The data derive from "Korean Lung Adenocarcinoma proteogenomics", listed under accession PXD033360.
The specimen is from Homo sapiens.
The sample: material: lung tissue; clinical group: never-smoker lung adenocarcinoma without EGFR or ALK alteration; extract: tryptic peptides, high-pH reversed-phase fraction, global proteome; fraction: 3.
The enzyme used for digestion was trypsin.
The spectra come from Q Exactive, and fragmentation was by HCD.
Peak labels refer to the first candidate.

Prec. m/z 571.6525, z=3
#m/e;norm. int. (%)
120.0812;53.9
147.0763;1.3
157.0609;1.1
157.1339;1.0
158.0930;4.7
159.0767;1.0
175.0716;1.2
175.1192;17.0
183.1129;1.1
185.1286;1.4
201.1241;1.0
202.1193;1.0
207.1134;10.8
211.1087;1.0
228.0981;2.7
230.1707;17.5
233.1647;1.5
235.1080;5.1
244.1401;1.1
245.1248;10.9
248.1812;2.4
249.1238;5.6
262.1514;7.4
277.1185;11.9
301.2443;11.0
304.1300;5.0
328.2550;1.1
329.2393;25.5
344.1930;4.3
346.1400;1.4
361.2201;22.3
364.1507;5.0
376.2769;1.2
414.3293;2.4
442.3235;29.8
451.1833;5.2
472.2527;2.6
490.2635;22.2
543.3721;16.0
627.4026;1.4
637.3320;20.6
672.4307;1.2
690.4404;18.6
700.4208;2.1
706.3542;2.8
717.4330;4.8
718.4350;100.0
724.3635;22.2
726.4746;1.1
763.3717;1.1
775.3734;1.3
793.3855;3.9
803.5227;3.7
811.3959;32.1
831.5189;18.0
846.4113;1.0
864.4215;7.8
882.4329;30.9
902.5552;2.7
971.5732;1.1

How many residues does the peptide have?
13 residues in total.

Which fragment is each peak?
{"120.0812": "imm. F", "147.0763": "SS-CO internal", "157.0609": "SS-H2O internal", "157.1339": "LA-CO internal", "158.0930": "y1-NH3", "159.0767": "AS internal", "175.0716": "SS internal", "175.1192": "y1", "185.1286": "LA internal", "207.1134": "SF-CO internal", "230.1707": "tag ion", "235.1080": "SF internal", "244.1401": "y2-H2O", "245.1248": "y2-NH3", "249.1238": "EF-CO internal", "262.1514": "y2", "277.1185": "EF internal", "301.2443": "a1", "329.2393": "b1", "344.1930": "y3-NH3", "346.1400": "SFE-H2O internal", "361.2201": "y3", "364.1507": "SFE internal", "414.3293": "a2", "442.3235": "b2", "451.1833": "SSFE internal", "472.2527": "y4-H2O", "490.2635": "y4", "543.3721": "a3", "637.3320": "y5", "690.4404": "a4", "700.4208": "b4-H2O", "706.3542": "y6-H2O", "718.4350": "b4", "724.3635": "y6", "793.3855": "y7-H2O", "803.5227": "a5", "811.3959": "y7", "831.5189": "b5", "864.4215": "y8-H2O", "882.4329": "y8", "902.5552": "b6", "971.5732": "b7-H2O"}

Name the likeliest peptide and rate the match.
(tmt)-VLEFLASSFEVSR (almost certain)